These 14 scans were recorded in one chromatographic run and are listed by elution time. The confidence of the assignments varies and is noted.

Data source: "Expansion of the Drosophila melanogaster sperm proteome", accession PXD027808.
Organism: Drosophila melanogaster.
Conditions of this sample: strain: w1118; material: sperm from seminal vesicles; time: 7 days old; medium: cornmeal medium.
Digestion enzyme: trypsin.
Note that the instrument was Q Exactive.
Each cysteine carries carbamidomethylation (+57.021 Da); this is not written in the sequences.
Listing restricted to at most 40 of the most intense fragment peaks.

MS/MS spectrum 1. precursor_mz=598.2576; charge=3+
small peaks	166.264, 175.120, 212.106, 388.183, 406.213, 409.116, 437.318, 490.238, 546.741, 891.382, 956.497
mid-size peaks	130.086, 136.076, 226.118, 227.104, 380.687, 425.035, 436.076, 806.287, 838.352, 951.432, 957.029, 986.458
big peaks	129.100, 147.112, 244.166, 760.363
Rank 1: KSGDECEPEPQEVCK with an M+1 precursor (0.90)
Molecular formula: C71H114N20O30S2
Neutral mass: 1791.751 Da (M+1 peak)
Ion assignments: {"147.112": "y(1)", "406.213": "y(3)", "760.363": "y(6)", "380.687": "y(6)^2", "986.458": "y(8)", "388.183": "b(4)", "806.287": "b(7)", "129.100": "y(1)-H2O", "130.086": "y(1)-NH3"}

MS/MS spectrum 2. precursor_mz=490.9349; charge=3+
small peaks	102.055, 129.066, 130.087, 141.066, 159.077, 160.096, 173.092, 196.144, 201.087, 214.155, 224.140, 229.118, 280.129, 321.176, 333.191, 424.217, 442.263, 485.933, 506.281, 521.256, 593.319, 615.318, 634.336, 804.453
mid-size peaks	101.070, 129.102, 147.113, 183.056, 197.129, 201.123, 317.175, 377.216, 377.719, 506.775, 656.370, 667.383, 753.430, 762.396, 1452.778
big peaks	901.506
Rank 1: QLAEQPTLRP(+15.99)SSK (0.35)
Neutral mass: 1469.783 Da
Ion assignments: {"147.113": "y(1)", "321.176": "y(3)", "804.453": "y(7)", "901.506": "y(8)", "615.318": "y(11)^2", "129.102": "y(1)-H2O", "130.087": "y(1)-NH3", "506.281": "y(9)-H2O^2", "506.775": "y(9)-NH3^2", "224.140": "b(2)-H2O", "424.217": "b(4)-H2O", "101.070": "a(1)", "214.155": "a(2)", "102.055": "imm. E"}

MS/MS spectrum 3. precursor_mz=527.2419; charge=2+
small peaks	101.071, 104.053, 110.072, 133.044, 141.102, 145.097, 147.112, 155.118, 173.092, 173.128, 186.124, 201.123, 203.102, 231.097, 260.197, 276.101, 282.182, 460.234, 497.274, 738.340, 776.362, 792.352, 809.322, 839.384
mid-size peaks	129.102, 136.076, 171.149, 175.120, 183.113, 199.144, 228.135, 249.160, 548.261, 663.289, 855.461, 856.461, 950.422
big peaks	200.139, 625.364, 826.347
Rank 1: NLYN(+0.98)NVCR (0.98)
Molecular formula: C43H68N14O15S
Neutral mass: 1052.469 Da
Ion assignments: {"175.120": "y(1)", "548.261": "y(4)", "663.289": "y(5)", "826.347": "y(6)", "228.135": "b(2)", "809.322": "y(6)-NH3", "200.139": "a(2)", "133.044": "imm. C(cam)", "136.076": "imm. Y"}

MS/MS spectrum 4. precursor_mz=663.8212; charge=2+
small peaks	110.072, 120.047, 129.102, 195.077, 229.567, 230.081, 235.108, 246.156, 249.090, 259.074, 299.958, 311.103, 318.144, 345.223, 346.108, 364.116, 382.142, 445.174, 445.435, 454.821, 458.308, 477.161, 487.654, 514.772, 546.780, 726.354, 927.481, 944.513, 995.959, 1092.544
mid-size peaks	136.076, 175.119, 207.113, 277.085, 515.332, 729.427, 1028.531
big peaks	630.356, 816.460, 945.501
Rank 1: AYM(+15.99)ESVN(+0.98)GIVAR (0.99)
Molecular formula: C56H91N15O20S
Neutral mass: 1325.628 Da
Ion assignments: {"175.119": "y(1)", "246.156": "y(2)", "345.223": "y(3)", "458.308": "y(4)", "515.332": "y(5)", "630.356": "y(6)", "729.427": "y(7)", "816.460": "y(8)", "945.501": "y(9)", "1092.544": "y(10)", "546.780": "y(10)^2", "235.108": "b(2)", "382.142": "b(3)", "927.481": "y(9)-H2O", "1028.531": "y(10)-CH4SO", "514.772": "y(10)-CH4SO^2", "318.144": "b(3)-CH4SO", "207.113": "a(2)", "249.090": "int(M(+15.99)E-CO)", "259.074": "int(M(+15.99)E-H2O)", "277.085": "int(M(+15.99)E)", "311.103": "int(YM(+15.99))", "346.108": "int(M(+15.99)ES-H2O)", "364.116": "int(M(+15.99)ES)", "136.076": "imm. Y"}

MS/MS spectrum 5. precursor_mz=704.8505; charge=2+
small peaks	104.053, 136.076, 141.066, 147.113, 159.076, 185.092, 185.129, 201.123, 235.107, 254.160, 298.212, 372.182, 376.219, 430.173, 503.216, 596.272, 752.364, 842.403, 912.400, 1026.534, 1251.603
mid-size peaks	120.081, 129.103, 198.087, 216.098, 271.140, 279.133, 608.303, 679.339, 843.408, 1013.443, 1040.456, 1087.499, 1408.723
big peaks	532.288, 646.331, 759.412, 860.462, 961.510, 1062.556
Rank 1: GTGMTTTINPRPY (0.99)
Molecular formula: C60H97N17O20S
Neutral mass: 1407.686 Da
Ion assignments: {"279.133": "y(2)", "532.288": "y(4)", "646.331": "y(5)", "759.412": "y(6)", "860.462": "y(7)", "961.510": "y(8)", "1062.556": "y(9)", "159.076": "b(2)", "216.098": "b(3)", "141.066": "b(2)-H2O", "198.087": "b(3)-H2O", "430.173": "b(5)-H2O", "254.160": "int(PR)", "104.053": "imm. M", "136.076": "imm. Y"}

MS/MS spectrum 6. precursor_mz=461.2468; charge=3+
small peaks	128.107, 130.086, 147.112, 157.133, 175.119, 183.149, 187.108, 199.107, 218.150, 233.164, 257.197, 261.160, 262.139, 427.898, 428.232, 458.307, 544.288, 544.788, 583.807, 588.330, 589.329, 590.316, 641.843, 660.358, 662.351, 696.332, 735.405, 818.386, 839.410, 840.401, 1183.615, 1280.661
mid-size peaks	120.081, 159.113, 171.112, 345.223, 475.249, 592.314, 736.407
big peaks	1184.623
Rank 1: TPPIRPMEN(+0.98)GLR (0.45)
Neutral mass: 1380.719 Da
Ion assignments: {"175.119": "y(1)", "345.223": "y(3)", "1183.615": "y(10)", "592.314": "y(10)^2", "1280.661": "y(11)", "199.107": "b(2)", "583.807": "y(10)-NH3^2", "171.112": "a(2)"}

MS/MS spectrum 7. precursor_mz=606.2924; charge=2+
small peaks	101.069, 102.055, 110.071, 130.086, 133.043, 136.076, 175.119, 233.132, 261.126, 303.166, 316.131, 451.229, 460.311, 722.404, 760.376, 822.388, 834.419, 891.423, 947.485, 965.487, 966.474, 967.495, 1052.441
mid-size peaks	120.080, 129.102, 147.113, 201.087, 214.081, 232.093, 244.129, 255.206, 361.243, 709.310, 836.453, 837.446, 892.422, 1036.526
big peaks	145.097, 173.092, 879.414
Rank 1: SSGVGLCSMVGR with an M+2 precursor (0.90)
Molecular formula: C47H84N16O17S2
Neutral mass: 1210.570 Da (M+2 peak)
Ion assignments: {"175.119": "y(1)", "709.310": "y(6)", "822.388": "y(7)", "879.414": "y(8)", "232.093": "b(3)", "214.081": "b(3)-H2O", "133.043": "imm. C(cam)"}

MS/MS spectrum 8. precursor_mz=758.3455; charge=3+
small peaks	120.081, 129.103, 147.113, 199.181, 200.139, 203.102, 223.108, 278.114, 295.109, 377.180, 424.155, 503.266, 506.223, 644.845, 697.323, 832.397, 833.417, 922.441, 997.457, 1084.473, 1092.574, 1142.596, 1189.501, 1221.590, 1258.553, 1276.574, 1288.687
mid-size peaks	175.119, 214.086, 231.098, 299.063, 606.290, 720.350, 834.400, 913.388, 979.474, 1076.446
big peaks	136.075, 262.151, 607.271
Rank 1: TEVTDHETYLSYNITEN(+0.98)SR (0.99)
Molecular formula: C96H145N25O39
Neutral mass: 2272.015 Da
Ion assignments: {"175.119": "y(1)", "262.151": "y(2)", "377.180": "y(3)", "506.223": "y(4)", "607.271": "y(5)", "720.350": "y(6)", "834.400": "y(7)", "997.457": "y(8)", "1084.473": "y(9)", "231.098": "b(2)", "913.388": "b(8)", "1076.446": "b(9)", "1276.574": "b(11)", "1258.553": "b(11)-H2O", "203.102": "a(2)", "278.114": "int(YN)", "136.075": "imm. Y"}

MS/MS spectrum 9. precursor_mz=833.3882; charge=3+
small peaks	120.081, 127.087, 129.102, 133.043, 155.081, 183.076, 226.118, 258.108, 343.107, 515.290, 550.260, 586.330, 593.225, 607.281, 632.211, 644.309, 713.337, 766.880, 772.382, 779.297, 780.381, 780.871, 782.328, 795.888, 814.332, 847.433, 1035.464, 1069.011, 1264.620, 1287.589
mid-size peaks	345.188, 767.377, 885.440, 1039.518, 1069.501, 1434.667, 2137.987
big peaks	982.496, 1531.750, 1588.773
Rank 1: GEAGDYGFIGPP(+15.99)GPQGPP(+15.99)GEAGLP(+15.99)GR (0.35)
Neutral mass: 2497.143 Da
Ion assignments: {"345.188": "y(3)", "515.290": "y(5)", "586.330": "y(6)", "885.440": "y(9)", "982.496": "y(10)", "1039.518": "y(11)", "1264.620": "y(13)", "1531.750": "y(16)", "1588.773": "y(17)", "258.108": "b(3)", "593.225": "b(6)", "779.297": "b(8)-H2O", "127.087": "int(GP-CO)", "155.081": "int(GP)", "226.118": "int(PQ)", "550.260": "int(PP(+15.99)GPQG)", "120.081": "imm. F"}

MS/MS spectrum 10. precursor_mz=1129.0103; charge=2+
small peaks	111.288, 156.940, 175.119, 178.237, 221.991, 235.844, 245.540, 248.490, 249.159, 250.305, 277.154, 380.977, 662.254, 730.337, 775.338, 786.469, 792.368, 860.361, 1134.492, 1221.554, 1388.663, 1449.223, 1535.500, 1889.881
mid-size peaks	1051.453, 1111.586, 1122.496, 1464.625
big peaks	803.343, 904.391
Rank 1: IYAGCNIENVAFTPGNCAER with an M+1 precursor (0.90)
Molecular formula: C95H146N28O32S2
Neutral mass: 2256.006 Da (M+1 peak)
Ion assignments: {"175.119": "y(1)", "803.343": "y(7)", "904.391": "y(8)", "1051.453": "y(9)", "1122.496": "y(10)", "1221.554": "y(11)", "277.154": "b(2)", "792.368": "b(7)", "662.254": "b(6)-NH3", "775.338": "b(7)-NH3", "249.159": "a(2)"}

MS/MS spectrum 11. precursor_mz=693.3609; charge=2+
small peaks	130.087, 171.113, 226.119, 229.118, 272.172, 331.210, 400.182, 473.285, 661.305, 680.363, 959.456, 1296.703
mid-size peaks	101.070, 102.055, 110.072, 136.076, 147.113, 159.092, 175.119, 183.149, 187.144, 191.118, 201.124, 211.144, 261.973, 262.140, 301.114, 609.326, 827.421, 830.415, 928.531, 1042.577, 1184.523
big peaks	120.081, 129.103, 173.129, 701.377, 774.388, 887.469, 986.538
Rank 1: N(+0.98)GQVVLWDLQGR (0.98)
Molecular formula: C61H96N18O19
Neutral mass: 1384.707 Da
Ion assignments: {"175.119": "y(1)", "473.285": "y(4)", "774.388": "y(6)", "887.469": "y(7)", "986.538": "y(8)", "301.114": "b(3)", "400.182": "b(4)", "101.070": "imm. Q", "159.092": "imm. W"}

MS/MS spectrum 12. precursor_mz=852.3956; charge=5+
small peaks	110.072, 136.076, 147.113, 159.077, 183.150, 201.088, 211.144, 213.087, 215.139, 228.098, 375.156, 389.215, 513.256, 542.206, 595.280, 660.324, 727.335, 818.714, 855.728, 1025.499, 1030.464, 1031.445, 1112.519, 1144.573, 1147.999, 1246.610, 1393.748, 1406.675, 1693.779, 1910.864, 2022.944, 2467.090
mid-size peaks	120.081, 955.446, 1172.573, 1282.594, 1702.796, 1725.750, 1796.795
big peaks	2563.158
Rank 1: HKDDVPLYGFFSSAEPDEAELIATSTDKYESSPHSSGDK with an M+1 precursor (0.90)
Molecular formula: C186H274N46O69
Neutral mass: 4256.942 Da (M+1 peak)
Ion assignments: {"147.113": "y(1)", "727.335": "y(7)", "1725.750": "y(16)", "1796.795": "y(17)", "955.446": "y(18)^2", "2022.944": "y(19)", "2467.090": "y(23)", "1282.594": "y(24)^2", "595.280": "b(5)", "1025.499": "b(9)", "513.256": "b(9)^2", "1172.573": "b(10)", "660.324": "b(11)^2", "1406.675": "b(12)", "1693.779": "b(15)", "1144.573": "a(10)", "159.077": "int(SA)", "183.150": "int(PL-CO)", "201.088": "int(AE)", "211.144": "int(PL)", "213.087": "int(PD)", "542.206": "int(PDEAE)", "110.072": "imm. H", "120.081": "imm. F", "136.076": "imm. Y"}

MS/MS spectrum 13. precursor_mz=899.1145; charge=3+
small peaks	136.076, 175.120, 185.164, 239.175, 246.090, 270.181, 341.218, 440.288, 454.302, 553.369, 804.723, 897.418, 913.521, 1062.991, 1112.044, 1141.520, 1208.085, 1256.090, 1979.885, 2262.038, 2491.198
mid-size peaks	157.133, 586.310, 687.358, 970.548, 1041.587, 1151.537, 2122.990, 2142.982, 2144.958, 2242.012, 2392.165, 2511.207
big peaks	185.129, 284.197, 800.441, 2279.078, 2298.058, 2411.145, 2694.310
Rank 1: ALVIGVYADEEDKNDAGILTPAGWR with a sodium ion in place of a proton (+21.982 Da) (unlocalised) (0.90)
Neutral mass: 2694.322 Da
Ion assignments: {"175.120": "y(1)", "586.310": "y(5)", "687.358": "y(6)", "800.441": "y(7)", "913.521": "y(8)", "970.548": "y(9)", "1041.587": "y(10)", "897.418": "y(16)^2", "1979.885": "y(18)", "2142.982": "y(19)", "2242.012": "y(20)", "804.723": "y(22)^3", "2511.207": "y(23)", "1256.090": "y(23)^2", "185.129": "b(2)", "284.197": "b(3)", "454.302": "b(5)", "553.369": "b(6)", "1062.991": "y(19)-H2O^2", "1141.520": "y(21)-NH3^2", "157.133": "a(2)", "270.181": "int(VIG)", "136.076": "imm. Y"}

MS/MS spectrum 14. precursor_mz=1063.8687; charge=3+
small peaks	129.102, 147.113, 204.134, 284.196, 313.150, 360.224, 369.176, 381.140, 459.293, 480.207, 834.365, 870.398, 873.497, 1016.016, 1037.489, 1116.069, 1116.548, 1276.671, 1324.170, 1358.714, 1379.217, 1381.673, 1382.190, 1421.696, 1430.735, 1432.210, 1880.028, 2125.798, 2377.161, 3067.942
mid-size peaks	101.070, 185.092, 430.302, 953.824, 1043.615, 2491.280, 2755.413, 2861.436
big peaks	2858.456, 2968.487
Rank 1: TTQPN(+0.98)GVLFYAANHDQSSTIGLSLQDGLLK (0.50); TTQPNGVLFYAANHDQSSTIGLSLQDGLLK with an M+1 precursor (0.05)
Neutral mass: 3188.584 Da
Ion assignments for the leading candidate: {"147.113": "y(1)", "430.302": "y(4)", "873.497": "y(8)", "1043.615": "y(10)", "1116.069": "y(21)^2", "2491.280": "y(23)", "1324.170": "y(25)^2", "953.824": "y(27)^3", "129.102": "y(1)-H2O", "1421.696": "y(27)-NH3^2", "185.092": "b(2)-H2O", "313.150": "b(3)-H2O", "284.196": "int(IGL)", "369.176": "int(PN(+0.98)GV)", "101.070": "imm. Q"}